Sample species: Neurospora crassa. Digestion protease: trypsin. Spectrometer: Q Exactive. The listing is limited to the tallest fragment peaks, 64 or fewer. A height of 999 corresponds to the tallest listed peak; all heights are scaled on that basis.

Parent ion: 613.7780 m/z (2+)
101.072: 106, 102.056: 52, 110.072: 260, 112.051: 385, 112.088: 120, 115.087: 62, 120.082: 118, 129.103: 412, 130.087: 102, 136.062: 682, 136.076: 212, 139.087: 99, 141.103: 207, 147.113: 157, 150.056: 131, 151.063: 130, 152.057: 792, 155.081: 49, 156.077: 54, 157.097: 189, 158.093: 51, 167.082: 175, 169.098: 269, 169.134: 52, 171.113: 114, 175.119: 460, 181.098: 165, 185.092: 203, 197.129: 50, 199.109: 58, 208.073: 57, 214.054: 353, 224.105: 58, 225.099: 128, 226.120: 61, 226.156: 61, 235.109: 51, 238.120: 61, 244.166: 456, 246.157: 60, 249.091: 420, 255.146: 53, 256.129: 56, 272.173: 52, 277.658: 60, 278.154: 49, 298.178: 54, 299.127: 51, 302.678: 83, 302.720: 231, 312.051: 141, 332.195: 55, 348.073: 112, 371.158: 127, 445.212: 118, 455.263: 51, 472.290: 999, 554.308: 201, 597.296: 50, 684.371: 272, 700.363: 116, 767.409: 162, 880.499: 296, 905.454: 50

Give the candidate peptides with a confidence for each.
1. TM(ox)LT(ph)PDPTVR | 0.99

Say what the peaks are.
y1 = 175.119; y4 = 472.290; y6 = 684.371; b2 = 249.091; y1-NH3 = 158.093; y4-NH3 = 455.263; y7-H3PO4 = 767.409; y8-H3PO4 = 880.499; b2-CH4SO = 185.092; b3-CH4SO = 298.178; b4-H3PO4 = 445.212; imm. R-NH3 = 112.088

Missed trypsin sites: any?
There are none.

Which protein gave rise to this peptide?
C6 finger domain-containing protein (NCU01243, Q7S783), residues 304 to 313.

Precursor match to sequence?
m/z calculated: 613.7780. Resulting error: 0.0 ppm.